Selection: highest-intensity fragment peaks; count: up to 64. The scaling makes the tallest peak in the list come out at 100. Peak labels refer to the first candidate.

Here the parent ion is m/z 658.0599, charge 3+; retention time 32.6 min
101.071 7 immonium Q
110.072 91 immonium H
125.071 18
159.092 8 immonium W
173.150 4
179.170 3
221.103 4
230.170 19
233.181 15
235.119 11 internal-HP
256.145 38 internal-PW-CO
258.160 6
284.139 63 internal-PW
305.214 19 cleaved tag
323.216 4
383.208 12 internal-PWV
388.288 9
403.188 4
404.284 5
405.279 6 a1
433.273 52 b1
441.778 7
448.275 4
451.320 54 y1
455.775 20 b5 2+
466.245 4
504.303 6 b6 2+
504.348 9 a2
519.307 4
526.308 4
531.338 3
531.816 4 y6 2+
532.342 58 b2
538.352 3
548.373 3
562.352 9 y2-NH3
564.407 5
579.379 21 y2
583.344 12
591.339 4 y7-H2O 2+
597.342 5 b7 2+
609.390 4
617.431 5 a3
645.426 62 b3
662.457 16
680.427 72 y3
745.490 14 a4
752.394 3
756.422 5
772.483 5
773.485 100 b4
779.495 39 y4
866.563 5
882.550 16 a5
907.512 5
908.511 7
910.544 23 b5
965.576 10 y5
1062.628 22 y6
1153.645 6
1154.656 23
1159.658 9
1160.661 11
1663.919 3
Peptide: (tmtpro)-QVLQHPWVTQK(tmtpro) (confidence 99%)
Mods: a TMTpro tag on the N-terminus and a TMTpro tag on K11 | Molecular formula: C79[13C]14H148N20[15N]4O22 | Mass error: +1.4 ppm | Protein match: Ribosomal protein S6 kinase alpha-1 (RPS6KA1, Q15418)

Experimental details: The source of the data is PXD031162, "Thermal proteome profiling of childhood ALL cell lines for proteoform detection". The sample under study is from Homo sapiens. Experimental condition: material: cells; health: childhood B cell precursor acute lymphoblastic leukemia; extract: soluble protein after heat treatment; fraction: 56. The peptides result from digestion with trypsin. Fragmentation: HCD; instrument: Q Exactive HF.